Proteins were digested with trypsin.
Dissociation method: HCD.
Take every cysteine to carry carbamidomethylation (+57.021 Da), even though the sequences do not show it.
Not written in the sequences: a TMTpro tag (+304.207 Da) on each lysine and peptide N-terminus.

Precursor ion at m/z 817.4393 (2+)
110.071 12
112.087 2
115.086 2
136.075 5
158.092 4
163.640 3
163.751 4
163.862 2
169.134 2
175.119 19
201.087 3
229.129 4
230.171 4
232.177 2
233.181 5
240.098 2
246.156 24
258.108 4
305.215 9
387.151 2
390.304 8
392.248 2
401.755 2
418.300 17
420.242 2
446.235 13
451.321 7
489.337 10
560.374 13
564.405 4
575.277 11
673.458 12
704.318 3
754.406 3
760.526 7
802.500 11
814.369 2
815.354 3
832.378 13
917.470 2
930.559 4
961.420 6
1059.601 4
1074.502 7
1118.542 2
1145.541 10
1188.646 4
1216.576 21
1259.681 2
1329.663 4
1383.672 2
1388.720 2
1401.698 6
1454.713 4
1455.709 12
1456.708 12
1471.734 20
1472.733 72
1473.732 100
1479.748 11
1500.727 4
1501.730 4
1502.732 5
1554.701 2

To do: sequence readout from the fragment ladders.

The neutral mass is 1632.864 Da for the 2+ precursor at m/z 817.4393.

Reading from the C-terminal end, the y series starts at water plus a proton (19.018):
y1 175.119: +156.101 = R
y2 246.156: +71.037 = A
y4 446.235: +200.079 = possibly A + E
y5 575.277: +129.042 = E
y6 704.318: +129.041 = E
y7 832.378: +128.060 = Q
y8 961.420: +129.042 = E
y9 1074.502: +113.082 = L/I
y10 1145.541: +71.039 = A
y11 1216.576: +71.035 = A
Difference between MH+ and the last y ion: 417.30 = L/I with the terminal +304.21

The b series is read from the N-terminus and starts from a proton (1.007):
b1 418.300: +417.293 = L/I with the terminal +304.21
b2 489.337: +71.037 = A
b3 560.374: +71.037 = A
b4 673.458: +113.084 = L/I
b5 802.500: +129.042 = E
b6 930.559: +128.059 = Q
b7 1059.601: +129.042 = E
b8 1188.646: +129.045 = E
b9 1259.681: +71.035 = A
b10 1388.720: +129.039 = E
Between the last b ion and the whole peptide (MH+ - H2O): 227.14 = possibly A + R, or L/I + N, or Q + V

Calculated mass 1632.864 Da; matched peptide LAALEQEEAEAR. The steps do not tell L from I, so the letters chosen there are not shown by the ladders.

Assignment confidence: 99%
Ion assignments: 175.119 -> y(1)+ +R, 246.156 -> y(2)+ +A, 446.235 -> y(4)+ +AE, 575.277 -> y(5)+ +E, 704.318 -> y(6)+ +E, 832.378 -> y(7)+ +Q, 961.420 -> y(8)+ +E, 1074.502 -> y(9)+ +L, 1145.541 -> y(10)+ +A, 1216.576 -> y(11)+ +A, 418.300 -> b(1)+ +L, 489.337 -> b(2)+ +A, 560.374 -> b(3)+ +A, 673.458 -> b(4)+ +L, 802.500 -> b(5)+ +E, 930.559 -> b(6)+ +Q, 1059.601 -> b(7)+ +E, 1188.646 -> b(8)+ +E, 1259.681 -> b(9)+ +A, 1388.720 -> b(10)+ +E, 158.092 -> y(1)-NH3+, 229.129 -> y(2)-NH3+, 814.369 -> y(7)-H2O+, 815.354 -> y(7)-NH3+, 390.304 -> a(1)+, 387.151 -> internal EQE, 112.087 -> imm(R-NH3), 305.215 -> whole tag